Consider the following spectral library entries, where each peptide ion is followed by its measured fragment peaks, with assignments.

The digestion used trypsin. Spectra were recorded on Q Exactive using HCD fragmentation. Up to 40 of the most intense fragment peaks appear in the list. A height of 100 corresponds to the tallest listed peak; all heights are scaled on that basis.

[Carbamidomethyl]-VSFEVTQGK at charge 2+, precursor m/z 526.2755
129.102 (rel. int. 100) (a1); 86.097 (rel. int. 26); 84.081 (rel. int. 24) (Imm-K-NH3); 808.418 (rel. int. 23) (y7); 895.446 (rel. int. 18) (y8);
258.144 (rel. int. 16) (y5-NH3^2); 136.076 (rel. int. 16); 120.081 (rel. int. 14) (Imm-F); 199.107 (rel. int. 14); 244.128 (rel. int. 13) (b2);
661.350 (rel. int. 13) (y6); 433.240 (rel. int. 13) (y4); 204.134 (rel. int. 12) (y2); 175.119 (rel. int. 11); 216.134 (rel. int. 10) (a2);
532.305 (rel. int. 9) (y5); 226.119 (rel. int. 8) (b2-H2O); 147.113 (rel. int. 8) (y1); 508.230 (rel. int. 7); 74.061 (rel. int. 7) (Imm-T);
516.740 (rel. int. 6); 171.112 (rel. int. 6); 157.133 (rel. int. 6); 779.382 (rel. int. 5); 332.192 (rel. int. 5) (y3);
277.117 (rel. int. 5) (internal FE); 647.320 (rel. int. 5); 299.137 (rel. int. 4); 563.283 (rel. int. 4); 169.097 (rel. int. 4);
96.773 (rel. int. 4); 84.045 (rel. int. 4) (Imm-E-H2O); 185.128 (rel. int. 4); 198.123 (rel. int. 4); 324.161 (rel. int. 4);
102.055 (rel. int. 4) (Imm-E); 130.086 (rel. int. 4) (y1-NH3); 274.139 (rel. int. 4); 159.076 (rel. int. 4); 489.275 (rel. int. 4)
How sure: strong